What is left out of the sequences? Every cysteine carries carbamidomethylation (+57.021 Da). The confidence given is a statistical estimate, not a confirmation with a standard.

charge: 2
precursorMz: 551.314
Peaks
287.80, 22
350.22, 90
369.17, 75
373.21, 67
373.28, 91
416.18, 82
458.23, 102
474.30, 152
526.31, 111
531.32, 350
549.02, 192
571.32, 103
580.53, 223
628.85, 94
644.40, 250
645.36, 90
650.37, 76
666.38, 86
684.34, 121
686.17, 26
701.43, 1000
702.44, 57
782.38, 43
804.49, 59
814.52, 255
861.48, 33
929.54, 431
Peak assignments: 474.30 y3 +K(+72.02)VR, 531.32 y4 +G, 644.40 y5 +L, 701.43 y6 +G, 814.52 y7 +L, 929.54 y8 +D, 458.23 b5, 571.32 b6 +L
ID: ATDLGLGK(+72.02)VR [0.90]
Calculated monoisotopic mass: 1100.6190 Da | Bond coverage: 6 of 9 | Source protein: Proton-coupled zinc antiporter SLC30A9, mitochondrial (Slc30a9, Q5IRJ6) | Location: 479-488 | Organism: Mus musculus

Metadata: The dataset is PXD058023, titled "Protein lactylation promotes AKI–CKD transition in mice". Sample source (organism): Mus musculus. Recorded for this sample: material: kidney. Proteins were subjected to digestion with trypsin. Spectra from timsTOF Pro. Peaks come from MaxQuant's processed lists, in which most multiply charged fragments are given as 1+.